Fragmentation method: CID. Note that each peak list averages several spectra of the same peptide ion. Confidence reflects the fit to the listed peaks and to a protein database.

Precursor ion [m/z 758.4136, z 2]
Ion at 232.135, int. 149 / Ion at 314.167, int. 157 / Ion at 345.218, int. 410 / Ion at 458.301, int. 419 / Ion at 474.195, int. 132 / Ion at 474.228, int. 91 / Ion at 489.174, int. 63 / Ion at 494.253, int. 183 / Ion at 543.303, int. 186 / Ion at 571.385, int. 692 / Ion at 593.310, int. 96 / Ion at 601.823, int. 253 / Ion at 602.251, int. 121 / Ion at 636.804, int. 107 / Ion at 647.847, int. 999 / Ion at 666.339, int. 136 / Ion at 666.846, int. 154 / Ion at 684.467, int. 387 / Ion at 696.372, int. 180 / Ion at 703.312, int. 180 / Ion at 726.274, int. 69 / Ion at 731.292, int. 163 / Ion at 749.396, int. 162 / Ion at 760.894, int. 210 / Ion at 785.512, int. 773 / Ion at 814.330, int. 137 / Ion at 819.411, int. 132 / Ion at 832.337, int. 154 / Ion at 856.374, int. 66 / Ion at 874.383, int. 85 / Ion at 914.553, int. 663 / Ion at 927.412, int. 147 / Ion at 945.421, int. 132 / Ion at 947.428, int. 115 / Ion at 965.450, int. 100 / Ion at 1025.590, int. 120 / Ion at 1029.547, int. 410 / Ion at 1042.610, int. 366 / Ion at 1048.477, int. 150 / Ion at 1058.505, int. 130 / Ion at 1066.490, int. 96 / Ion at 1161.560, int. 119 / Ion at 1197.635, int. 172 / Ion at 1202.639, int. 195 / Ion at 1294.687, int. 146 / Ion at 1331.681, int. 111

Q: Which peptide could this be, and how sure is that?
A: LAEC[Carbamidomethyl]QETILILGR, probability 99%

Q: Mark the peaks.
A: 232.14 = y2 | 345.22 = y3 | 458.30 = y4 | 571.39 = y5 | 684.47 = y6 | 785.51 = y7 | 914.55 = y8 | 1042.61 = y9 | 1202.64 = y10 | 601.82 = y10++ | 1331.68 = y11 | 666.34 = y11++ | 314.17 = b3 | 474.20 = b4 | 602.25 = b5 | 731.29 = b6 | 832.34 = b7 | 945.42 = b8 | 1058.51 = b9 | 1025.59 = y9-NH3 | 593.31 = y10-NH3++ | 814.33 = b7-H2O | 927.41 = b8-H2O | 749.40 = parent-H2O++ | 489.17 = int. AEC[Carbamidomethyl]Q | 666.85 = y11++ isotope

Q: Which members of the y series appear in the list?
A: y2, y3, y4, y5, y6, y7, y8, y9, y10 and y11.

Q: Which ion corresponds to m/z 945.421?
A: It is b8 at m/z 945.421: the first 8 residues (LAECQETI), charge 1+.